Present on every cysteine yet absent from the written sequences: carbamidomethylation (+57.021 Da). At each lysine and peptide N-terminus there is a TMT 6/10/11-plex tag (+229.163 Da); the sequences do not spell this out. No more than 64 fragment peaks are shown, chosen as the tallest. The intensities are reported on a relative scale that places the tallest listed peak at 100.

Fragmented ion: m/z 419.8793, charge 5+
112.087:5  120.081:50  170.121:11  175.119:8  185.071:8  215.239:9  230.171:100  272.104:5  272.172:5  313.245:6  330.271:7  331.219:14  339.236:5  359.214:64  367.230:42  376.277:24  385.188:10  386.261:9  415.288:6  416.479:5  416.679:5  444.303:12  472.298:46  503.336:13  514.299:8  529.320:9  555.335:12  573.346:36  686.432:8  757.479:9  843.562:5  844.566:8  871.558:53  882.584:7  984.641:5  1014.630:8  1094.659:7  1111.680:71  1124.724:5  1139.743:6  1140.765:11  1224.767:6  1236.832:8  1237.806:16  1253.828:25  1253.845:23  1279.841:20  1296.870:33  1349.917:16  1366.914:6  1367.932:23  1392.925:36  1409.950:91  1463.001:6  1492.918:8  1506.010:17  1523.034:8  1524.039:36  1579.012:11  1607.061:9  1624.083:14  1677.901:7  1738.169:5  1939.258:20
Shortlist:
#1 ELTLLGKPKRPR (99%)
Mods: only the fixed ones; Chemical formula: C87[13C]12H174N23[15N]3O22; Precursor mass error: -0.4 ppm; Matched intensity: 47%; Protein: Transcription factor A, mitochondrial (TFAM, Q00059); Protein positions: 148-159
Fragment assignments:
ion	m/z
imm R-NH3	112.087
y1	175.119
intact tag	230.171
y2	272.172
a1	331.219
b1	359.214
prec-NH3⁵⁺	416.479
prec-NH3⁵⁺ M+1	416.679
a2	444.303
b2	472.298
b3-H2O	555.335
b3	573.346
b4	686.432
y5	882.584
y7-NH3	1279.841
y7	1296.870
y8-NH3	1392.925
y8	1409.950
y9-NH3	1506.010
y9	1523.034
y10-NH3	1607.061
y10	1624.083

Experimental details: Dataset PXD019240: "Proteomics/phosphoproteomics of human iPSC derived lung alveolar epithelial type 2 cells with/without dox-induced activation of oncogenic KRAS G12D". Biological source: Homo sapiens. Recorded for this sample: strain: iPSC line with NKX2-1 GFP and SFTPC tdTomato reporters; material: iPSC-derived alveolar epithelial type 2 cells; genotype: doxycycline-inducible KRAS G12D in AAVS1; extract: whole proteome; tmt mix: doxycycline vs vehicle. The peptides come from proteins digested with trypsin. The instrument was Q Exactive HF-X. Charge deconvolution was applied to those fragments whose charge was readable.